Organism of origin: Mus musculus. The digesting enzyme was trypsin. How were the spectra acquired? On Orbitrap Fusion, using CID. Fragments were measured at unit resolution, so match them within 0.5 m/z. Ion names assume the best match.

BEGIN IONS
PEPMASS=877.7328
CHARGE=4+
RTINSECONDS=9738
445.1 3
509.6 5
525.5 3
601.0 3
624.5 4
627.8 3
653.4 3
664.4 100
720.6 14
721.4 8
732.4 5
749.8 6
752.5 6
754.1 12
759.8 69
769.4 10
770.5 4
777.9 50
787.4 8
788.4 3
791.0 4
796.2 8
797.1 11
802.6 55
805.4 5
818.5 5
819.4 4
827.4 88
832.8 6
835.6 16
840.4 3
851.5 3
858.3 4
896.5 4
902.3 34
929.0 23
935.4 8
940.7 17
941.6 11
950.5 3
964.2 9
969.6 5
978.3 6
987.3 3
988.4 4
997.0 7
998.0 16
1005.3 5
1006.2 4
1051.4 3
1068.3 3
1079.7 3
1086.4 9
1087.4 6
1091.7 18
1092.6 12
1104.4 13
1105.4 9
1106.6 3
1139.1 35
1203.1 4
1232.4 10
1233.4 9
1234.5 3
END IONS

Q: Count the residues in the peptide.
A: The peptide is 29 residues long.

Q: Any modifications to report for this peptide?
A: Yes, carbamidomethylation on C28 and a TMT 6/10/11-plex tag on K29.

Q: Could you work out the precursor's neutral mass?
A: The calculation (m/z − 1.00728) × 4 returns 3506.902 Da.

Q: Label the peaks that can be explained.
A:
- y9^2, 664.4
- y10^2, 720.6
- y4, 732.4
- y18^3, 759.8
- y11^2, 777.9
- b7-H2O, 787.4
- b7-H2O 13C, 788.4
- y19^3, 802.6
- b7, 805.4
- y12^2, 827.4
- y20^3, 835.6
- y22^3, 902.3
- b17^2 or y23-H2O^3, 929.0
- y14^2, 940.7
- y24^3, 964.2
- y25^3, 998.0
- b9, 1005.3
- b10-H2O, 1086.4
- b10-H2O 13C, 1087.4
- b20^2, 1091.7
- b10, 1104.4
- b10 13C, 1105.4
- y18^2, 1139.1
- b11, 1232.4
- b11 13C, 1233.4

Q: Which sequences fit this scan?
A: ETWTTSVAEVQPSVLQVVNLPLVERPVC[+57.0215]K[+229.1629]
Assignment confidence: 99%

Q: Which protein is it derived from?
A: Prothrombin (F2, P00735, Bos taurus), residues 512 to 540.